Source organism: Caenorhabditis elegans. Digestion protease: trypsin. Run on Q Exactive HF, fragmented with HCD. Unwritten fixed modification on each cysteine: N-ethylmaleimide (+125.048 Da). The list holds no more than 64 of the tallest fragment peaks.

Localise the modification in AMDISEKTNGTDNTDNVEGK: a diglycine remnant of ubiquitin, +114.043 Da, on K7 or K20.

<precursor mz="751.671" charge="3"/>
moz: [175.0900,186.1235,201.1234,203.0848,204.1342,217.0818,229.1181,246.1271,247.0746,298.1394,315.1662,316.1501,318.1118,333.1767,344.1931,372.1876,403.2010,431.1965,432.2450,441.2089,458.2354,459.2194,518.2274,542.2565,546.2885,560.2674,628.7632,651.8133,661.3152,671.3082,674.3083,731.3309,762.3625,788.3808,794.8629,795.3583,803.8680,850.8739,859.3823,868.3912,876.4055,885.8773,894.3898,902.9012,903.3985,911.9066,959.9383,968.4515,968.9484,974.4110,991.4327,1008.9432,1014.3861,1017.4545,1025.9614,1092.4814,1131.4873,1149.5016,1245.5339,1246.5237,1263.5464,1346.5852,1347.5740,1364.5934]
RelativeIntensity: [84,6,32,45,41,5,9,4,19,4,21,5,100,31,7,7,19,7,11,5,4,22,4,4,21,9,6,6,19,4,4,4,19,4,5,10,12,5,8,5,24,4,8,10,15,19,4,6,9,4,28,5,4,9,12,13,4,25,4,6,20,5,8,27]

The signal assigned to y2 at 204.1342, y3 at 333.1767 and y9 at 991.4327 is compatible with K7 and not with K20. K7 carries the modification: AMDISEK(gg)TNGTDNTDNVEGK.

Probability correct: 99%
Peaks accounted for:
175.0900 → a2
186.1235 → y2-18
201.1234 → internal-IS
203.0848 → b2
204.1342 → y2
217.0818 → internal-SE
229.1181 → internal-DI
247.0746 → internal-MD
315.1662 → y3-18
316.1501 → y3-17
318.1118 → b3
333.1767 → y3
344.1931 → internal-K(gg)T
372.1876 → internal-EK(gg)
403.2010 → a4
431.1965 → b4
432.2450 → y4
441.2089 → internal-SEK(gg)-18
458.2354 → internal-K(gg)TN
459.2194 → internal-SEK(gg)
518.2274 → b5
546.2885 → y5
560.2674 → internal-SEK(gg)T
661.3152 → y6
762.3625 → y7
794.8629 → y14-18^2+
795.3583 → y14-17^2+
803.8680 → y14^2+
859.3823 → y8-17
868.3912 → y15^2+
876.4055 → y8
902.9012 → y16-18^2+
903.3985 → y16-17^2+
911.9066 → y16^2+
959.9383 → y17-17^2+
968.4515 → y17^2+
968.9484 → y17^2+ M+1
974.4110 → y9-17
991.4327 → y9
1017.4545 → y18-17^2+
1025.9614 → y18^2+
1092.4814 → y10
1131.4873 → y11-18
1149.5016 → y11
1245.5339 → b11-17
1246.5237 → y12-17
1263.5464 → y12
1346.5852 → y13-18
1347.5740 → y13-17
1364.5934 → y13